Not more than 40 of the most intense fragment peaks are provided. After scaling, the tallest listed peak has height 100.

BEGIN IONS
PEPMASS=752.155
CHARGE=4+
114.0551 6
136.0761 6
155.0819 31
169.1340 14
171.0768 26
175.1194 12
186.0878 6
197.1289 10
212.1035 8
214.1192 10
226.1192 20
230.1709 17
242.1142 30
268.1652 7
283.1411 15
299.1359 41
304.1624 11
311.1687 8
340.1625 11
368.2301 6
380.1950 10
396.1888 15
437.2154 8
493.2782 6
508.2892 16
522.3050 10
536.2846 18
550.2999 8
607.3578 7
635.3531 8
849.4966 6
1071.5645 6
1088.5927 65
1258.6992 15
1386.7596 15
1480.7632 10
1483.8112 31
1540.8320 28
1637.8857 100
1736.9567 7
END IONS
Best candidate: (ac)-AGAGPAPGLPGAGGPVVPGPGAGIPGK(tmt)SGEER
Confidence: 90%
Not ruled out: none
Modified residues: acetylation on the N-terminus and a TMT 6/10/11-plex tag on K27
Calculated monoisotopic mass: 3004.5933 Da
Cleavages seen: 14 of 31
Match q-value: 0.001
Protein match: RNA-binding protein 42 (RBM42, Q9BTD8)
Position in protein: 2-33
Observed mass: 3004.591 Da
Ion assignments: 175.1194 (y1); 304.1624 (y2); 1088.5927 (y8); 1258.6992 (y10); 1386.7596 (y12); 1483.8112 (y13); 1540.8320 (y14); 1637.8857 (y15); 1736.9567 (y16); 114.0551 (b1); 171.0768 (b2); 242.1142 (b3); 299.1359 (b4); 396.1888 (b5); 1071.5645 (y8-NH3); 536.2846 (y8-NH3²⁺); 214.1192 (a3); 155.0819 (GP internal); 169.1340 (PV-CO internal); 186.0878 (GAG internal); 197.1289 (PV internal); 212.1035 (GGP internal); 226.1192 (AGP internal); 268.1652 (PGL internal); 283.1411 (GAGP internal); 340.1625 (PGAGG internal); 380.1950 (PGPGA internal); 437.2154 (PGAGGP internal); 493.2782 (PGLPGA internal); 230.1709 (tag ion)

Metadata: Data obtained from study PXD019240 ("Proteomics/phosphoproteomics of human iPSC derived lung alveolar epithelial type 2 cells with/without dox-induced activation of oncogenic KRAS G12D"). Biological source: Homo sapiens. Conditions of this sample: strain: iPSC line with NKX2-1 GFP and SFTPC tdTomato reporters; material: iPSC-derived alveolar epithelial type 2 cells; genotype: doxycycline-inducible KRAS G12D in AAVS1; extract: whole proteome; tmt mix: doxycycline vs vehicle. Digestion enzyme: trypsin. The mass spectrometer used for acquisition was Q Exactive HF-X. Note that fragments of known charge are reported as if singly charged.